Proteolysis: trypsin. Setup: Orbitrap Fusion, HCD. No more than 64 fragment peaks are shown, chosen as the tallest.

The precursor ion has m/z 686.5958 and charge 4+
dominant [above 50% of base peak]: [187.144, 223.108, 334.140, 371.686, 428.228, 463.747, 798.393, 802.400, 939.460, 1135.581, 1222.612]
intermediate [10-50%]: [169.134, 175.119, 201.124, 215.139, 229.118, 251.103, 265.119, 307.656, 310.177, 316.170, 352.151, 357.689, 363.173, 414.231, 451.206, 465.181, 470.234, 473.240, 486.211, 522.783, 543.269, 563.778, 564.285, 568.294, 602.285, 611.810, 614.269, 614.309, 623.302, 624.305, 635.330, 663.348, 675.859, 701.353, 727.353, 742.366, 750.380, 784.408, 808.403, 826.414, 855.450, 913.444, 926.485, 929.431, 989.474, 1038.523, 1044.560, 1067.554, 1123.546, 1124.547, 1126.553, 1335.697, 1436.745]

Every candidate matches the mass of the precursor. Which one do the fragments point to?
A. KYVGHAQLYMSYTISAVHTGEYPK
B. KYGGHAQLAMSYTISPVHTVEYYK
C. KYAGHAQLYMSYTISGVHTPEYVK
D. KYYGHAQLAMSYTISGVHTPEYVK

It is B, KYGGHAQLAMSYTISPVHTVEYYK. Compare the matched b and y ions: 1 for A, 23 for B, 3 for C and 3 for D.

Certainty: 0.99
Explained peaks: 310.177 = y2; 473.240 = y3; 602.285 = y4; 701.353 = y5; 802.400 = y6; 939.460 = y7; 470.234 = y7++; 1038.523 = y8; 1135.581 = y9; 568.294 = y9++; 1222.612 = y10; 611.810 = y10++; 1335.697 = y11; 1436.745 = y12; 543.269 = b5; 614.309 = b6; 307.656 = b6++; 742.366 = b7; 371.686 = b7++; 855.450 = b8; 428.228 = b8++; 926.485 = b9; 463.747 = b9++; 363.173 = b7-NH3++; 1126.553 = b11-H2O; 563.778 = b11-H2O++; 187.144 = internal TI-CO; 201.124 = internal IS; 215.139 = internal TI; 223.108 = internal SY-CO; 229.118 = internal VE; 251.103 = internal SY; 265.119 = internal YT; 316.170 = internal LAM; 334.140 = internal SYT-H2O; 352.151 = internal SYT; 663.348 = internal PVHTVE; 564.285 = b11-H2O++ iso1